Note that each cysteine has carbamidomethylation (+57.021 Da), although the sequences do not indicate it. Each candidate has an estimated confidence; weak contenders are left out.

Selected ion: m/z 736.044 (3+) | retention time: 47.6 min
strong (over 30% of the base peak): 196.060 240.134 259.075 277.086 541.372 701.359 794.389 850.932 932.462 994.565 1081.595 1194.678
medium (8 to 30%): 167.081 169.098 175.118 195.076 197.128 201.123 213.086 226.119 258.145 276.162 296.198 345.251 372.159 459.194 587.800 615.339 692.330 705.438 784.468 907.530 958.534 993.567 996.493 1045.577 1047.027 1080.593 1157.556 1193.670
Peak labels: {"175.118": "y1", "587.800": "y10++", "701.359": "y13++", "794.389": "y15++", "850.932": "y16++", "932.462": "y17++", "996.493": "y18++", "1047.027": "y19++", "1157.556": "y10-NH3", "197.128": "b2-H2O"}
Ranked matches:
  ITQYLDAGGIPRTAQSEETR (90%)
Chemical formula: C93H152N28O34
Matched intensity: 26%
Protein match: Calcium/calmodulin-dependent protein kinase type II subunit alpha (Camk2a, P11798)
Taxon: Mus musculus
Residues the ladder does not order: D6-A7, G8-I10, P11-T19
Probably co-isolated: EM[+15.9949]LSSTTYPVVVK (2+), giving b2 277.086, y3 345.251, y5 541.372, y9 993.567, y10 1080.593, y11 1193.670

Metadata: The biological material was derived from Mus musculus. Recorded for this sample: strain: C57; material: sensorimotor cortex homogenate; treatment: monomeric alpha-synuclein (control); time: 3 months post-injection; extract: phosphopeptide enrichment (PolyMAC). Protease: trypsin. Spectra were recorded on Orbitrap Fusion Lumos using HCD fragmentation.